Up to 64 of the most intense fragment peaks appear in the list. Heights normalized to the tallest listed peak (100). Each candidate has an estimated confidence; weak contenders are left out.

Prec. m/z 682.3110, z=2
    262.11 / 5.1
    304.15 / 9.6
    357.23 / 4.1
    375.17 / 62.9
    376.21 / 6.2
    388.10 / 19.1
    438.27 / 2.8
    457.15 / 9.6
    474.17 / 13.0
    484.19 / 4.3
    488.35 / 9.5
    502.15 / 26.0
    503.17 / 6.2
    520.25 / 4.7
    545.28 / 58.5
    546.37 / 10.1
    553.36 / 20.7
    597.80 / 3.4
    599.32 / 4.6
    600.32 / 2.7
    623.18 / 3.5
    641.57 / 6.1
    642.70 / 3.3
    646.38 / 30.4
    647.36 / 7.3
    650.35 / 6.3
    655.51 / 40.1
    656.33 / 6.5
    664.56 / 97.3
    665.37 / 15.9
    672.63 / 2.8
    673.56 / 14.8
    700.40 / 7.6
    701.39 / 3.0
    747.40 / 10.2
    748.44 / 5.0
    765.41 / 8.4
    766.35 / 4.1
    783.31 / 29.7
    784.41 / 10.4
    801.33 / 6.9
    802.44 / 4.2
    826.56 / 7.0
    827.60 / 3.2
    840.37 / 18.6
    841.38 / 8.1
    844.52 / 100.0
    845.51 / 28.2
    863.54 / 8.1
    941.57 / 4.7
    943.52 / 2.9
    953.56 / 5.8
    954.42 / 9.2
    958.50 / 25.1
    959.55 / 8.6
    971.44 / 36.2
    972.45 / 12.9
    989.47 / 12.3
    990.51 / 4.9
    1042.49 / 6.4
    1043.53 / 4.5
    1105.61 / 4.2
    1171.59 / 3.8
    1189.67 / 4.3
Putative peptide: EEM(+15.99)NPTTGIAER, probability 99%
Mods: oxidation on M3; Formula: C54H90N16O23S; Intensity explained: 61%; Bonds covered: 9 of 11; Neutral mass: 1362.607 Da
Identified fragments:
    262.11 / 5.1 "none"
    304.15 / 9.6 "y2"
    357.23 / 4.1 "y3-H2O"
    375.17 / 62.9 "y3"
    376.21 / 6.2 "y3+i"
    388.10 / 19.1 "b3-H2O"
    438.27 / 2.8 "none"
    457.15 / 9.6 "none"
    474.17 / 13.0 "none"
    484.19 / 4.3 "none"
    488.35 / 9.5 "y4"
    502.15 / 26.0 "b4-H2O"
    503.17 / 6.2 "none"
    520.25 / 4.7 "b4"
    545.28 / 58.5 "y5"
    546.37 / 10.1 "y5+i"
    553.36 / 20.7 "y10²⁺"
    597.80 / 3.4 "none"
    599.32 / 4.6 "b5-H2O"
    600.32 / 2.7 "none"
    623.18 / 3.5 "none"
    641.57 / 6.1 "none"
    642.70 / 3.3 "none"
    646.38 / 30.4 "y6"
    647.36 / 7.3 "y6+i"
    650.35 / 6.3 "none"
    655.51 / 40.1 "none"
    656.33 / 6.5 "none"
    664.56 / 97.3 "none"
    665.37 / 15.9 "none"
    672.63 / 2.8 "none"
    673.56 / 14.8 "precursor-H2O²⁺"
    700.40 / 7.6 "b6-H2O"
    701.39 / 3.0 "none"
    747.40 / 10.2 "y7"
    748.44 / 5.0 "y7+i"
    765.41 / 8.4 "none"
    766.35 / 4.1 "none"
    783.31 / 29.7 "none"
    784.41 / 10.4 "none"
    801.33 / 6.9 "b7-H2O"
    802.44 / 4.2 "none"
    826.56 / 7.0 "y8-H2O"
    827.60 / 3.2 "y8-H2O+i"
    840.37 / 18.6 "none"
    841.38 / 8.1 "none"
    844.52 / 100.0 "y8"
    845.51 / 28.2 "y8+i"
    863.54 / 8.1 "none"
    941.57 / 4.7 "y9-NH3"
    943.52 / 2.9 "none"
    953.56 / 5.8 "none"
    954.42 / 9.2 "none"
    958.50 / 25.1 "y9"
    959.55 / 8.6 "y9+i"
    971.44 / 36.2 "b9-H2O"
    972.45 / 12.9 "none"
    989.47 / 12.3 "b9"
    990.51 / 4.9 "b9+i"
    1042.49 / 6.4 "b10-H2O"
    1043.53 / 4.5 "none"
    1105.61 / 4.2 "y10"
    1171.59 / 3.8 "b11-H2O"
    1189.67 / 4.3 "none"

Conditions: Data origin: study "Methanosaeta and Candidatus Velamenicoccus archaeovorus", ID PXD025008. Sample details: run type: fraction series; organism: Methanosaeta and Candidatus Velamenicoccus archaeovorus (enrichment culture); material: cells; medium: methanogenic medium with limonene as carbon source; fraction: gel slice 02. The digesting enzyme was trypsin. Precursors were fragmented using CID; instrument: LTQ Orbitrap Velos. Fragment tolerance: 0.5 m/z.